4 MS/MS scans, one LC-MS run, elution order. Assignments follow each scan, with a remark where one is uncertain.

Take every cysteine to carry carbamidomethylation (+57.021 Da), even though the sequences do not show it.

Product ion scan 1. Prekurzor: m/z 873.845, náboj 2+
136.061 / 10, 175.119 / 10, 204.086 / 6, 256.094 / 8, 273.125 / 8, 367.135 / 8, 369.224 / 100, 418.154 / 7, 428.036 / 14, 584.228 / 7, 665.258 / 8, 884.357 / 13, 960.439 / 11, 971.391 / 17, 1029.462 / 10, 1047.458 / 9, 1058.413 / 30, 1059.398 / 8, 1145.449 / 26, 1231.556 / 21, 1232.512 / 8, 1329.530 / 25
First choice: ASDSGPSSSSSSSSS[Phospho]PPR
Probability: 0.60
Competing matches: ASDSGPSSSSSSS[Phospho]SSPPR (0.10); ASDSGPSSSSSS[Phospho]SSSPPR (0.05); ASDSGPSSSSSSSS[Phospho]SPPR (0.05)
Positional isomers that this scan does not fully resolve.
Peak annotations, assuming the first: 175.119 (y1); 369.224 (y3); 884.357 (y8); 971.391 (y9); 1058.413 (y10); 1145.449 (y11); 1329.530 (y13); 665.258 (y13(2+)); 418.154 (b5); 960.439 (y10-98); 1047.458 (y11-98); 1231.556 (y13-98); 256.094 (b3-18); 584.228 (b7-18)

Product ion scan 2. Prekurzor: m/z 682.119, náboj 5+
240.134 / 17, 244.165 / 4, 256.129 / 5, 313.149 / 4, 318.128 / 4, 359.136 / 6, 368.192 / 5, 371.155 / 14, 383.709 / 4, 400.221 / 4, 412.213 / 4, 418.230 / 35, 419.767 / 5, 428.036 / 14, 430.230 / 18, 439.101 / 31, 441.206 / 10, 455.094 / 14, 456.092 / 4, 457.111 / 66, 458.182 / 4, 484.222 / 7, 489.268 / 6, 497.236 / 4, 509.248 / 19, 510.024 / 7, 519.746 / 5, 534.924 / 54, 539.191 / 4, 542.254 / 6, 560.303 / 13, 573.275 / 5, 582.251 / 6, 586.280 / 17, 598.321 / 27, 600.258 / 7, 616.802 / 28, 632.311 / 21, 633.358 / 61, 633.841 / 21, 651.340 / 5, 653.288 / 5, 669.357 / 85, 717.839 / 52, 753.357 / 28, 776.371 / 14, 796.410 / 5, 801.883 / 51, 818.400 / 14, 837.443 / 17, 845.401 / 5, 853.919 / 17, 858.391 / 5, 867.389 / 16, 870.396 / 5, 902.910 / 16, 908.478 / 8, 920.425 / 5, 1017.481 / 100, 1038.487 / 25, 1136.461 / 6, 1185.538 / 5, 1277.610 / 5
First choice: KTEAPAAPAAQETKS[Phospho]DGAPASDSKPGSSEAAPSSK
Probability: 0.60
Competing matches: KTEAPAAPAAQET[Phospho]KSDGAPASDSKPGSSEAAPSSK (0.35)
Positional isomers that this scan does not fully resolve.
Peak annotations, assuming the first: 418.230 (y4); 489.268 (y5); 560.303 (y6); 776.371 (y8); 920.425 (y10); 1017.481 (y11); 509.248 (y11(2+)); 616.802 (y13(2+)); 717.839 (y15(2+)); 753.357 (y16(2+)); 801.883 (y17(2+)); 534.924 (y17(3+)); 430.230 (b4); 598.321 (b6); 669.357 (b7); 383.709 (b8(2+)); 837.443 (b9); 908.478 (b10); 867.389 (b17(2+)); 902.910 (b18(2+)); 400.221 (y4-18); 845.401 (y9-18); 412.213 (b4-18); 651.340 (b7-18); 818.400 (b17-98(2+)); 858.391 (b17-18(2+)); 853.919 (b18-98(2+)); 240.134 (APA internal); 256.129 (PAS internal); 368.192 (PAAQ internal); 371.155 (PASD internal); 497.236 (PAAQE internal); 586.280 (PASDSK internal)

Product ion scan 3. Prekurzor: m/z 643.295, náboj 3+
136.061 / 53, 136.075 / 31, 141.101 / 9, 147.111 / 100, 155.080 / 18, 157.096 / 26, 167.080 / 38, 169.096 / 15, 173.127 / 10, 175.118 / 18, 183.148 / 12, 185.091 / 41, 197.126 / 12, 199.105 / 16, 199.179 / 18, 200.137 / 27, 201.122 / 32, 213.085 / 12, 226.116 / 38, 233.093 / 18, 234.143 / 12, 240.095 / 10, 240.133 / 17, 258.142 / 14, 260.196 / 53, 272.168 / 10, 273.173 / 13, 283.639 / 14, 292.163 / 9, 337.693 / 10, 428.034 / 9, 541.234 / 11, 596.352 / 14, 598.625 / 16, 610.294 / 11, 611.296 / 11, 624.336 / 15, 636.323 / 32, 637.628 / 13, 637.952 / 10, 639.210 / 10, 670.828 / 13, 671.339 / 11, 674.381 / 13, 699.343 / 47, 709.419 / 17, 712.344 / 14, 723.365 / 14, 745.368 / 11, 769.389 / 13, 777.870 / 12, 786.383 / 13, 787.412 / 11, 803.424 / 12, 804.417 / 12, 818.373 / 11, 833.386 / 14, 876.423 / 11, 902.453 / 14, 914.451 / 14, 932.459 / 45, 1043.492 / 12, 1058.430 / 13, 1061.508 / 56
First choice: EMKTS[Phospho]PLEEEEREIK
Probability: 0.95
Peak annotations: 147.111 (y1); 260.196 (y2); 273.173 (y4(2+)); 674.381 (y5); 337.693 (y5(2+)); 803.424 (y6); 932.459 (y7); 1061.508 (y8); 636.323 (y10(2+)); 914.451 (y7-18); 1043.492 (y8-18); 670.828 (y11-98(2+)); 639.210 (b5-18); 769.389 (b7-98); 233.093 (a2); 637.628 (p-17(3+))

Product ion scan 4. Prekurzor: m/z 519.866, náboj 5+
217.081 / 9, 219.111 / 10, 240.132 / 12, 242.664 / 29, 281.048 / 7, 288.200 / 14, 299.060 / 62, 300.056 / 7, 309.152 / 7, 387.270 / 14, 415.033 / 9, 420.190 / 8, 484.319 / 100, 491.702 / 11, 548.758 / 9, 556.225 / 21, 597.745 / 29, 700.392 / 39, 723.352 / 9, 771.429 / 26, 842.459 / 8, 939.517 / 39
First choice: RRGSSGS[Phospho]VDETLFALPAASEPVIR
Probability: 0.30
Competing matches: RRGSS[Phospho]GSVDETLFALPAASEPVIR (0.30); RRGS[Phospho]SGSVDETLFALPAASEPVIR (0.30)
Positional isomers that this scan does not fully resolve.
Peak annotations, assuming the first: 288.200 (y2); 387.270 (y3); 484.319 (y4); 242.664 (y4(2+)); 700.392 (y6); 771.429 (y7); 842.459 (y8); 939.517 (y9); 491.702 (b9(2+)); 556.225 (b10(2+)); 597.745 (b11-18(2+)); 723.352 (b14-98(2+)); 217.081 (SE internal); 219.111 (FA internal); 240.132 (PAA internal)

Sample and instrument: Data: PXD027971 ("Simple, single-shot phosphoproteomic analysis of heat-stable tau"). Species listed for the study: Macaca mulatta and Rattus norvegicus. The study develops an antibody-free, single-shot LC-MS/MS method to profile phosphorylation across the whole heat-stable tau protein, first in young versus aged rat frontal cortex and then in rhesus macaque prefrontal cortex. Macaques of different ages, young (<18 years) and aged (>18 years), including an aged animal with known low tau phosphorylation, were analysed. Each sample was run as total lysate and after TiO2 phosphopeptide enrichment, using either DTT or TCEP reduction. Conditions of this sample: material: dorsolateral prefrontal cortex; time: 15.5 years of age; age group: young; extract: heat-stable fraction, TiO2 phosphopeptide enrichment. The proteins were cleaved with trypsin. Note that the instrument was Q Exactive.